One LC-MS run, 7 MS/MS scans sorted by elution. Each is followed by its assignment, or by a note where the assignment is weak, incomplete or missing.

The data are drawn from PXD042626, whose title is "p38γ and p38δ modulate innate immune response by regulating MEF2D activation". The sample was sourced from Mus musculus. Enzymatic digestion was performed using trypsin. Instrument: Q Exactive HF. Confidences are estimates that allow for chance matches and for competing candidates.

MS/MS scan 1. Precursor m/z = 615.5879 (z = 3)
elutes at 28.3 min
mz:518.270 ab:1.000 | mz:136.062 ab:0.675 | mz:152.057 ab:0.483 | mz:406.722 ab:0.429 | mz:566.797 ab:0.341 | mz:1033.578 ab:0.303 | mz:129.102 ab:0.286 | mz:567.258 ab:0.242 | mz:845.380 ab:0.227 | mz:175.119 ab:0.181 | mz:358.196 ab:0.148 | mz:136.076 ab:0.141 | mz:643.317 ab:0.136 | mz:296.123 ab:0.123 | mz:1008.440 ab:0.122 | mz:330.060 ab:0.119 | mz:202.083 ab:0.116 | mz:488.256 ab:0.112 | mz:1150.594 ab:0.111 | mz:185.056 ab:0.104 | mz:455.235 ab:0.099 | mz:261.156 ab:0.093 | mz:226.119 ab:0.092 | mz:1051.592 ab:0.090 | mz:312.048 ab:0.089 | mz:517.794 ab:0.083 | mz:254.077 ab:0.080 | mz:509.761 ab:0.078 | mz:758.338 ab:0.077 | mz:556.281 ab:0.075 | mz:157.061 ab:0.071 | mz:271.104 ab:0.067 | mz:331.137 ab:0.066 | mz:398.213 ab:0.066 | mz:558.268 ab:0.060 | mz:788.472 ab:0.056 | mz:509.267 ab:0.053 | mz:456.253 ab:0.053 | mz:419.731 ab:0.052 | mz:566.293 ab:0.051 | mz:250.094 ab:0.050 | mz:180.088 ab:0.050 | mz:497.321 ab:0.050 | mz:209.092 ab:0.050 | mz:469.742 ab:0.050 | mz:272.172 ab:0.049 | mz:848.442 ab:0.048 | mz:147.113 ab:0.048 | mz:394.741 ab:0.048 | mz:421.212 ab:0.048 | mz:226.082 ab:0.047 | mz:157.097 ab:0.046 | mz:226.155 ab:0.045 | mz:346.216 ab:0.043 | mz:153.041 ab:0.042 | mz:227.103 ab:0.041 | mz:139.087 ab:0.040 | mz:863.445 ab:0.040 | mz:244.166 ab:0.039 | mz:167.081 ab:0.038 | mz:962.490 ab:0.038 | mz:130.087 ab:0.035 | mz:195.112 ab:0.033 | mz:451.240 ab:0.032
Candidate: SNS[Phospho]PENKYSDSTGHNK (confident, 99%)
Modifications: phosphorylation on S3
Calculated mass: 1843.7374 Da
Intensity explained: 21%
Order not shown by the fragments: S1-N2, S3-K7
Peaks accounted for: 129.102 = y1-H2O | 130.087 = y1-NH3 | 136.076 = immonium Y | 147.113 = y1 | 185.056 = b2-NH3 | 202.083 = b2 | 261.156 = y2 | 271.104 = b3-H3PO4 | 398.213 = y3 | 455.235 = y4 | 556.281 = y5 | 643.317 = y6 | 758.338 = y7 | 845.380 = y8 | 1008.440 = y9

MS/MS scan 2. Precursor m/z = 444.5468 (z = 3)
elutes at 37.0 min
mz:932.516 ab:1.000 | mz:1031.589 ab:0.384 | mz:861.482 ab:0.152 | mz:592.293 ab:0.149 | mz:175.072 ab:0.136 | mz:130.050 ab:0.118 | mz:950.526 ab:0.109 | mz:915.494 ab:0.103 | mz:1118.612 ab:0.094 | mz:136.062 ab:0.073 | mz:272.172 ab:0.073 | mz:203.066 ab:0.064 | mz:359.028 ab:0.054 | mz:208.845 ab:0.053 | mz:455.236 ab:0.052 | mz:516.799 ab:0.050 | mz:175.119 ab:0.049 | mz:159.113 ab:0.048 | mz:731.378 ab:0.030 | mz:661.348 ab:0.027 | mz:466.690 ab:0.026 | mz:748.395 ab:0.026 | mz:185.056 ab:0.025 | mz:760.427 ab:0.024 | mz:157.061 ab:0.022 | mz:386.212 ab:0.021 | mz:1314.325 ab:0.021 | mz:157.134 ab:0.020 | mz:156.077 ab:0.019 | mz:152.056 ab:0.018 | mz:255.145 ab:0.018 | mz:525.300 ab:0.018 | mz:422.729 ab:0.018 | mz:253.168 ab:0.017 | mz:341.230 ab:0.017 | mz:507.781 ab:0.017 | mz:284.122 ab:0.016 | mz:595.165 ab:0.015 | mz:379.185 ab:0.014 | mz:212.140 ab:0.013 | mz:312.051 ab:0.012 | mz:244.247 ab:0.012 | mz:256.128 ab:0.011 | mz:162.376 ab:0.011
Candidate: DSVALRHS[Phospho]NPR (fairly confident, 90%); or DS[Phospho]VALRHSNPR (doubtful, 5%)
Localization is not certain.
Modifications: phosphorylation on S8
Calculated mass: 1330.6143 Da
Intensity explained: 70%
Order not shown by the fragments: D1-S2, V3-S8
Peaks accounted for (best match): 175.072 = a2 | 175.119 = y1 | 185.056 = b2-H2O | 203.066 = b2 | 255.145 = y2-NH3 | 272.172 = y2 | 284.122 = b3-H2O | 341.230 = int. ALR | 386.212 = y3 | 455.236 = y4-H3PO4 | 592.293 = y5-H3PO4 | 748.395 = y6-H3PO4 | 861.482 = y7-H3PO4 | 932.516 = y8-H3PO4 | 1031.589 = y9-H3PO4 | 1118.612 = y10-H3PO4

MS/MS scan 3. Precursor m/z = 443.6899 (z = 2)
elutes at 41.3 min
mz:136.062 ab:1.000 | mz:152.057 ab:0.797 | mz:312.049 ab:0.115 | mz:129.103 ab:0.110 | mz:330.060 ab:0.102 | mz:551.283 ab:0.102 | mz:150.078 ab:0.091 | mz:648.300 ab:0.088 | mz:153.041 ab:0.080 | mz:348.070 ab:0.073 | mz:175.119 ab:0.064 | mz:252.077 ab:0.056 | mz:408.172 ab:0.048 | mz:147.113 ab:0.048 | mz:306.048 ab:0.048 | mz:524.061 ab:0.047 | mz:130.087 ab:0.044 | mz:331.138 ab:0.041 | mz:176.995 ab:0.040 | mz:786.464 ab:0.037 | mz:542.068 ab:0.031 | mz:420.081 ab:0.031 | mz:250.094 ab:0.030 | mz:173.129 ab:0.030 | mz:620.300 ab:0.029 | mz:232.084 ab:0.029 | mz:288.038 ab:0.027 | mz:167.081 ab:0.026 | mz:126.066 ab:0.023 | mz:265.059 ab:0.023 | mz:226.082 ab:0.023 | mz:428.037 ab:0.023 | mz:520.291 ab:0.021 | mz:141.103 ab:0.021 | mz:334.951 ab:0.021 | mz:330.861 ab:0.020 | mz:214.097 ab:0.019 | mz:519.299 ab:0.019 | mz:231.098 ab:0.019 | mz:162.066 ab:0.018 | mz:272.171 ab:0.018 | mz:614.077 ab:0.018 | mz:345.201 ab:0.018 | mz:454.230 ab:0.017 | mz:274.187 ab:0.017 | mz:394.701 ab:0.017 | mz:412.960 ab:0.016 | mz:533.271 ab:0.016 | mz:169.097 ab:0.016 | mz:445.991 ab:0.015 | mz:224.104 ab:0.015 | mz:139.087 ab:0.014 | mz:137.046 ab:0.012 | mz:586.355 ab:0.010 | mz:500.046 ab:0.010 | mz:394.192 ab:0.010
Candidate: APS[Phospho]PGSYK (fairly confident, 90%)
Modifications: phosphorylation on S3
Calculated mass: 885.3633 Da
Intensity explained: 12%
Order not shown by the fragments: G5-Y7
Peaks accounted for: 129.103 = y1-H2O | 130.087 = y1-NH3 | 141.103 = a2 | 147.113 = y1 | 169.097 = b2 | 394.701 = precursor-H3PO4++ | 408.172 = y7++ | 454.230 = y4 | 533.271 = y5-H2O | 551.283 = y5 | 620.300 = y6-H3PO4

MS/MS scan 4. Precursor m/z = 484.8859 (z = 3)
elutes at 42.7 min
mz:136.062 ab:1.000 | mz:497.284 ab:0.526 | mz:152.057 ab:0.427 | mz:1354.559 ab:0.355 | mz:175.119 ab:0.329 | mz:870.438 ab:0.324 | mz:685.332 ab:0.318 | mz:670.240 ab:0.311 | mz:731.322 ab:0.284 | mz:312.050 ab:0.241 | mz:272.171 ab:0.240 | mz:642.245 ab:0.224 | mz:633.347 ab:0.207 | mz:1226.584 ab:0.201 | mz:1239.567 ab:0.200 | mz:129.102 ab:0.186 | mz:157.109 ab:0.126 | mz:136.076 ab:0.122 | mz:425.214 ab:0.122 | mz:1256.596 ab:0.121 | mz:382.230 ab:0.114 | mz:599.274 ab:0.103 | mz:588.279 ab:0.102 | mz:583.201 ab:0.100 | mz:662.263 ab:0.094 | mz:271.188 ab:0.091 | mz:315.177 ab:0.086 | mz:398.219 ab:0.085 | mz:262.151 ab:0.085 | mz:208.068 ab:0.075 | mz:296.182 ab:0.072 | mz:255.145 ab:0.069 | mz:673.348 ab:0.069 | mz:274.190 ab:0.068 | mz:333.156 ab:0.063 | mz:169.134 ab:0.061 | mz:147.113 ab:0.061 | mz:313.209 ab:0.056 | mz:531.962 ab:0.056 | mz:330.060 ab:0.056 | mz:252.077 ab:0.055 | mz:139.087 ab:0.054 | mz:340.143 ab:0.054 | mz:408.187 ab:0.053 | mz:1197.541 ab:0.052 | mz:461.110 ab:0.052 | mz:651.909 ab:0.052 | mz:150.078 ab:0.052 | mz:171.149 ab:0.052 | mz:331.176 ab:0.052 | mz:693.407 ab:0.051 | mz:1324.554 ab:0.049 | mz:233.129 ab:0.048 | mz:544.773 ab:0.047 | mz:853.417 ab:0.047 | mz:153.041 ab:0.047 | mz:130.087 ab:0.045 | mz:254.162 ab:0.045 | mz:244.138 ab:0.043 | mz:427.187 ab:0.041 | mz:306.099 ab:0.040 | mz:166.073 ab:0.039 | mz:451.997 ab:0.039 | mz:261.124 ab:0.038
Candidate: ARST[Phospho]PS[Phospho]PVPQPR (fairly confident, 95%)
Modifications: phosphorylation on T4 and phosphorylation on S6
Calculated mass: 1451.6323 Da
Intensity explained: 19%
Order not shown by the fragments: A1-S3, T4-S6, P7-V8, P9-Q10
Peaks accounted for: 157.109 = y1-H2O | 175.119 = y1 | 254.162 = y2-H2O | 255.145 = y2-NH3 | 272.171 = y2 | 315.177 = b3 | 398.219 = b4-H3PO4 | 497.284 = y4 | 662.263 = b6-H3PO4 | 693.407 = y6

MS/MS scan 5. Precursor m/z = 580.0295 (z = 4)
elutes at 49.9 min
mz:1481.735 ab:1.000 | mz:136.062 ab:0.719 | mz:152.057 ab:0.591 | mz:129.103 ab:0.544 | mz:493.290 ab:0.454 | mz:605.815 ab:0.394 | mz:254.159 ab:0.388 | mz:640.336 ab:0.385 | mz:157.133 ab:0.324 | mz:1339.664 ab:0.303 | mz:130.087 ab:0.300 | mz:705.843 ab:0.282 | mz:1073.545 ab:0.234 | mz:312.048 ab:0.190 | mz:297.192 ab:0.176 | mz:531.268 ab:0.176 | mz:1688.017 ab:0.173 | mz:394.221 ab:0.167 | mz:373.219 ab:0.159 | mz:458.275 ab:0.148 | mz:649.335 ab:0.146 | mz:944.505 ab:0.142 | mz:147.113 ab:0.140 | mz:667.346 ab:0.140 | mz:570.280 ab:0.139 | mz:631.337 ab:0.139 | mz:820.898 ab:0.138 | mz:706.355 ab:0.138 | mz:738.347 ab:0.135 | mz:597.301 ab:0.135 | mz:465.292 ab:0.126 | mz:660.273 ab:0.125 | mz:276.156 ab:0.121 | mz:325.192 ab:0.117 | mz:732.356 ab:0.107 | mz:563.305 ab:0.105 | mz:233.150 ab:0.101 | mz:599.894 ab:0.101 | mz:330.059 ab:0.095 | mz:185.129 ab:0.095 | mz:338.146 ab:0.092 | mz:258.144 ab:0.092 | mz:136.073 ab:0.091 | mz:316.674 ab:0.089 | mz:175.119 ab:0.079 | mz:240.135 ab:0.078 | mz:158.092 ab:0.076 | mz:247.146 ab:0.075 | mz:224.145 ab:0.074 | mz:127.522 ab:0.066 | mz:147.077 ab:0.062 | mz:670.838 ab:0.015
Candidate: RPAS[Phospho]VSSAAAEHEAREPSKEK (confident, 98%)
Modifications: phosphorylation on S4
Calculated mass: 2316.0860 Da
Intensity explained: 50%
Order not shown by the fragments: R1-P2, S4-A8, A14-K19
Peaks accounted for: 129.103 = y1-H2O | 130.087 = y1-NH3 | 147.113 = y1 | 247.146 = b5-H3PO4++ | 254.159 = b2 | 258.144 = y2-H2O | 276.156 = y2 | 325.192 = b3 | 338.146 = int. AEH | 394.221 = b4-H3PO4 | 493.290 = b5-H3PO4 | 597.301 = y10-NH3++ | 605.815 = y10++ | 667.346 = b7-H3PO4 | 705.843 = y12++ | 732.356 = y13-H2O++ | 944.505 = y8 | 1073.545 = y9 | 1339.664 = y11 | 1481.735 = y13

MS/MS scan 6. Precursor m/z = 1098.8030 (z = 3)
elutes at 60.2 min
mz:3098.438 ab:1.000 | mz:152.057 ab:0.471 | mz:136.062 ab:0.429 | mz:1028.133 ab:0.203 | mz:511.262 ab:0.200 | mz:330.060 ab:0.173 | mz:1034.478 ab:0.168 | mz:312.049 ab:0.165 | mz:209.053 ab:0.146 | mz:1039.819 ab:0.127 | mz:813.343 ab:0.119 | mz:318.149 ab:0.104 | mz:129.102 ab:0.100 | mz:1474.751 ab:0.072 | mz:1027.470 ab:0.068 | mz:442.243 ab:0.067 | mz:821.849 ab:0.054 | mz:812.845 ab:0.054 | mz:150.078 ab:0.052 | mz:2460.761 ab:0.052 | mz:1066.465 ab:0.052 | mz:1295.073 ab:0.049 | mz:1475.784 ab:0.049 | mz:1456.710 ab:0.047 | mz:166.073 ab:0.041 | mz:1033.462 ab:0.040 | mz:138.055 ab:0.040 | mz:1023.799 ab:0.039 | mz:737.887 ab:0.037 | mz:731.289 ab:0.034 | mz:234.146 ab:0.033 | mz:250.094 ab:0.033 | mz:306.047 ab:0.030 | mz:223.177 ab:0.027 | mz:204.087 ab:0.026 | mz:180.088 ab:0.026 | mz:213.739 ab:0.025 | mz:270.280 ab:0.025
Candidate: GLRDS[Phospho]PSSSEDREEDEPSSRPVTS[Phospho]QTASK (doubtful, 10%); or GLRDS[Phospho]PS[Phospho]SSEDREEDEPSSRPVTSQTASK (doubtful, 10%); or GLRDS[Phospho]PSS[Phospho]SEDREEDEPSSRPVTSQTASK (doubtful, 5%); or GLRDS[Phospho]PSSS[Phospho]EDREEDEPSSRPVTSQTASK (doubtful, 5%)
Localization is not certain.
Peaks accounted for (best match): 129.102 = y1-H2O | 234.146 = y2 | 442.243 = b4 | 511.262 = b5-H3PO4 | 821.849 = b15-H3PO4++ | 1033.462 = y18-H2O++ | 1295.073 = y23++ | 1456.710 = y14-H3PO4

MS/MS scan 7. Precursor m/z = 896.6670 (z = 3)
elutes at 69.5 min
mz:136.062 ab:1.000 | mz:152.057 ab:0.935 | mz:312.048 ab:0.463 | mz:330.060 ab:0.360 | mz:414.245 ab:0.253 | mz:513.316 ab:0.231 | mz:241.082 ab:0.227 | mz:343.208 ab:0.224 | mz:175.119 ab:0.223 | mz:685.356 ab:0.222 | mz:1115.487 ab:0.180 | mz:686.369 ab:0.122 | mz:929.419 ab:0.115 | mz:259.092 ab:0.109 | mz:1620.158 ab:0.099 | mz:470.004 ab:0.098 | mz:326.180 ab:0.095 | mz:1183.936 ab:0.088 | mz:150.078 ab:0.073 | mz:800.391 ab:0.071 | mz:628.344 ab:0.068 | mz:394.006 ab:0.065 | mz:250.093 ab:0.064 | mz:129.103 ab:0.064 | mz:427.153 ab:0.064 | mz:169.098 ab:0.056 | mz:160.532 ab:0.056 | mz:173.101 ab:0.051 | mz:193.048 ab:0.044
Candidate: EHYS[Phospho]DSEEEEEEGEEDGDVAPAR (tentative, 40%); or EHY[Phospho]SDSEEEEEEGEEDGDVAPAR (doubtful, 25%); or EHYSDS[Phospho]EEEEEEGEEDGDVAPAR (doubtful, 25%)
Localization is not certain.
Peaks accounted for (best match): 175.119 = y1 | 326.180 = y3-NH3 | 343.208 = y3 | 414.245 = y4 | 513.316 = y5 | 628.344 = y6 | 685.356 = y7 | 800.391 = y8 | 929.419 = y9 | 1115.487 = y11